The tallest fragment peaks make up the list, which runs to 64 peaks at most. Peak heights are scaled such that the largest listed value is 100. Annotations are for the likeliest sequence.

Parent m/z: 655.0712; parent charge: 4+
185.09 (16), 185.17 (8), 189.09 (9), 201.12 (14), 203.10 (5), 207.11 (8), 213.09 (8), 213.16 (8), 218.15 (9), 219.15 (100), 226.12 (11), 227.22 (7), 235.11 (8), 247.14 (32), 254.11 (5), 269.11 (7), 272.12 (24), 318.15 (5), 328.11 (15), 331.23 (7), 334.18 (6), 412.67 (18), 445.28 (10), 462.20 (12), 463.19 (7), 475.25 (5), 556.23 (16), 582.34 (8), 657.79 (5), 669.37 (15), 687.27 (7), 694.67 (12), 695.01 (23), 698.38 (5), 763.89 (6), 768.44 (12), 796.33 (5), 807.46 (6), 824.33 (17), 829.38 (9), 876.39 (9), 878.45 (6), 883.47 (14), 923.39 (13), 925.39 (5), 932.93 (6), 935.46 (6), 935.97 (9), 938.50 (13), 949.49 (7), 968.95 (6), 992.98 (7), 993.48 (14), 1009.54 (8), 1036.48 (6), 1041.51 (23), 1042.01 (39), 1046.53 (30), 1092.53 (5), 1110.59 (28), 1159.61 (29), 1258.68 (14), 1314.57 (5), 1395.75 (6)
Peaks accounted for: 218.15 y2+ +AK, 331.23 y3+ +I, 445.28 y4+ +N, 582.34 y5+ +H, 669.37 y6+ +S, 768.44 y7+ +V, 883.47 y8+ +D, 1046.53 y9+ +Y, 1159.61 y10+ +I, 1258.68 y11+ +V, 1395.75 y12+ +H, 698.38 y12++, 763.89 y13++ +M, 935.46 y16++ +DLD, 992.98 y17++ +D, 1041.51 y18++ +P, 694.67 y18+++, 247.14 b2+ +VF, 334.18 b3+ +S, 201.12 y2-NH3+, 219.15 a2+, 185.09 internal PD-CO, 185.17 internal VI-CO, 189.09 internal ST, 203.10 internal TT, 207.11 internal FS-CO, 213.09 internal PD, 213.16 internal VI, 235.11 internal FS, 269.11 internal MH, 328.11 internal PDD, 556.23 internal PDDLD, 687.27 internal PDDLDM, 695.01 y18+++ M+1, 935.97 y16++ M+1, 993.48 y17++ M+1, 1042.01 y18++ M+1
Proposed peptides:
#1 VFSTTPDDLDMHVIYDVSHNIAK (near certain, 99%)
Chemical formula: C116H177N29O38S
Calculated mass: 2616.2530 Da
Share of listed intensity explained: 69%
Cleavages seen: 17 of 22
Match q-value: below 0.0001
Source protein: RNA-splicing ligase RtcB homolog (rtcb, Q6NZS4)
Position in protein: 335-357
Residues the ladder does not order: V1-F2, D8-D10, A22-K23

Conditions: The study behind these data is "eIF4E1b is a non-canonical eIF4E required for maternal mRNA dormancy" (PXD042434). The origin of the sample is Danio rerio. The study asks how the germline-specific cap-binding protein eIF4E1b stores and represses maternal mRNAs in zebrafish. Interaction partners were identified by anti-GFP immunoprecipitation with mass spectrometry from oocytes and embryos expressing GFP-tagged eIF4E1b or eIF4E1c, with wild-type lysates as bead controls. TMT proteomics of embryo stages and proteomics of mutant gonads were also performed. Proteolysis: trypsin. The fragments were produced by HCD.